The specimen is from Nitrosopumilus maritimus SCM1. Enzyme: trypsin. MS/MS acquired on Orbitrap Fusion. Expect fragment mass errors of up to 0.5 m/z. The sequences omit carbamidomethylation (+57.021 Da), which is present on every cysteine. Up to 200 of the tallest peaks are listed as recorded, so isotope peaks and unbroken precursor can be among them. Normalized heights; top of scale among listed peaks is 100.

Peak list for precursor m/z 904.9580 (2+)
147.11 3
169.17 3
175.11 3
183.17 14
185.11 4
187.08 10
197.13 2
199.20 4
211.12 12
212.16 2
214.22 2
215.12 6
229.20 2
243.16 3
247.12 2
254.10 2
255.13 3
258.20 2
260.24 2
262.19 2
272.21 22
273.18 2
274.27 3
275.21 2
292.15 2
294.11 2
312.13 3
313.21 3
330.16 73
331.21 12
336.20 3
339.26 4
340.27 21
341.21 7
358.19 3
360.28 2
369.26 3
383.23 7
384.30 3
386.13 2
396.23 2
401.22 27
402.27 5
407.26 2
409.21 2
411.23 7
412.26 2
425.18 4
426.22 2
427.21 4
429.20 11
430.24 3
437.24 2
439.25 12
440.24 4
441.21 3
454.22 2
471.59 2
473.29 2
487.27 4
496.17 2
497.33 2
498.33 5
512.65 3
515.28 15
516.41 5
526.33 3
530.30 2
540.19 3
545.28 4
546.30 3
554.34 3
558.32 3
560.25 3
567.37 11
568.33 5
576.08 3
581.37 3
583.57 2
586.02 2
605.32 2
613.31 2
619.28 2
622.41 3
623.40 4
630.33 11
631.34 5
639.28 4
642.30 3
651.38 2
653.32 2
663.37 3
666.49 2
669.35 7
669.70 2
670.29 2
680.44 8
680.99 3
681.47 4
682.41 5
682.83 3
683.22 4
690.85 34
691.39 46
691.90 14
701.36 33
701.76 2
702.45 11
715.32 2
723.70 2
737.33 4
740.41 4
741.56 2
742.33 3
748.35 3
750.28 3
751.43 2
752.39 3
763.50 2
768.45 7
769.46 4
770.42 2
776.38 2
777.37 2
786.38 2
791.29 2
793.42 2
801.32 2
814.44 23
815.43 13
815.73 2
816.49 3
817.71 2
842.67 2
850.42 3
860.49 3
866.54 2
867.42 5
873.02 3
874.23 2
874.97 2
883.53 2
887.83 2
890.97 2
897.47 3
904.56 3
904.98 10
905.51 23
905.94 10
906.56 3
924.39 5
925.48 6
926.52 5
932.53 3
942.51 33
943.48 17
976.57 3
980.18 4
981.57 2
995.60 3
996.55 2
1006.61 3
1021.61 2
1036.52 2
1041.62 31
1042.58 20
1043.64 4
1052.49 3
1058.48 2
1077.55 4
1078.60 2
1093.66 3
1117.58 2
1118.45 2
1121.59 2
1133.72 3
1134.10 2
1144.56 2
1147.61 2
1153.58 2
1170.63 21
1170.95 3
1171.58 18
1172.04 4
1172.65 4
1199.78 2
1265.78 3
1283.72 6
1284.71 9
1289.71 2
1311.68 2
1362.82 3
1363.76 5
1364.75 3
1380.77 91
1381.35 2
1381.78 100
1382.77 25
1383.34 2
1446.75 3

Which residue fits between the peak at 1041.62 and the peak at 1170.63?
Taking the difference yields 129.01, in agreement with glutamate (E), residue mass 129.04.

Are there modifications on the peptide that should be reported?
No, none to report.

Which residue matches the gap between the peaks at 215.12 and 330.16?
A residue mass of 115.03, that of aspartate (D), matches the observed gap of 115.04.

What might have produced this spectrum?
VDDVPLEVQIADNEPR (confidence 99%)

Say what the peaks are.
y12 at 1380.77, b3 at 330.16, y12^2 at 690.85, y8 at 942.51, y6 at 701.36, y9 at 1041.62, y3 at 401.22, y7 at 814.44, y2 at 272.21, y10 at 1170.63, y9 iso1 at 1042.58, y8 iso1 at 943.48, y4 at 515.28, y7 iso1 at 815.43, b4 at 429.20, y5 at 630.33, a2 at 187.08, y3-H2O at 383.23, b4-H2O at 411.23, b7 at 768.45, y11 at 1283.72, b2 at 215.12, y8-NH3 at 925.48, b8 at 867.42, y12-NH3 at 1363.76, y4 iso1 at 516.41, y3 iso1 at 402.27, y5 iso1 at 631.34, b7 iso1 at 769.46, b6 at 639.28, y2-NH3 at 255.13, y1 at 175.11, y12-NH3 iso1 at 1364.75, b3-H2O at 312.13, b9 at 995.60, b5 at 526.33, b4 iso1 at 430.24, y10-NH3 at 1153.58, b2-H2O at 197.13, b4-H2O iso1 at 412.26

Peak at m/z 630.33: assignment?
The ion y5 accounts for m/z 630.33: the last 5 residues (DNEPR), charge 1+.